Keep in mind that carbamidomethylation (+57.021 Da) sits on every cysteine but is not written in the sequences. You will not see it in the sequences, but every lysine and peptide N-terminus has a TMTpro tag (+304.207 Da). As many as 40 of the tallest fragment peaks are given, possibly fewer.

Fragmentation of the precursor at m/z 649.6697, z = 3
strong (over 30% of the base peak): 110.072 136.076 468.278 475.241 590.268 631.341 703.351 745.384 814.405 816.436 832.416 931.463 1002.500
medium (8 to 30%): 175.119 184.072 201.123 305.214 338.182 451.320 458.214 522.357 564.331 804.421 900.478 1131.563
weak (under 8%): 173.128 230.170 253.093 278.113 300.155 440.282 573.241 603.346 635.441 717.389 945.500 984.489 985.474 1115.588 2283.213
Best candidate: YYNSIADIIDHYR (99%)
Formula: C83[13C]7H132N20[15N]2O26 | Theoretical neutral mass: 1945.9859 Da | Mass error: +0.7 ppm | Share of listed intensity explained: 93% | Bonds covered: 12 of 12 | Protein match: Ras GTPase-activating protein 1 (RASA1, A0A9F5MX41) | Location: 273-285 | Organism: Python bivittatus | Measured neutral mass: 1945.987 Da | Stretches of unproven order: none
Peak annotations: imm H 110.072, imm Y 136.076, SI-CO internal 173.128, y1 175.119, SI internal 201.123, DH internal 253.093, YN internal 278.113, IAD internal 300.155, cleaved tag 305.214, y2 338.182, a1 440.282, y3-NH3 458.214, b1 468.278, y3 475.241, y4-NH3 573.241, y4 590.268, a2 603.346, b2 631.341, y5 703.351, a3 717.389, b3 745.384, a4 804.421, b4-H2O 814.405, y6 816.436, b4 832.416, y7 931.463, b5 945.500, y8-H2O 984.489, y8-NH3 985.474, y8 1002.500, y9 1115.588, b7 1131.563

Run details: Sample origin: Python bivittatus. Sample details: material: heart ventricle tissue; mixed: pooled feeding timepoints (TMT multiplex). Peptides were generated by digestion with trypsin. The data come from Q Exactive HF-X. The software merged each recognised isotope cluster into one peak at charge 1.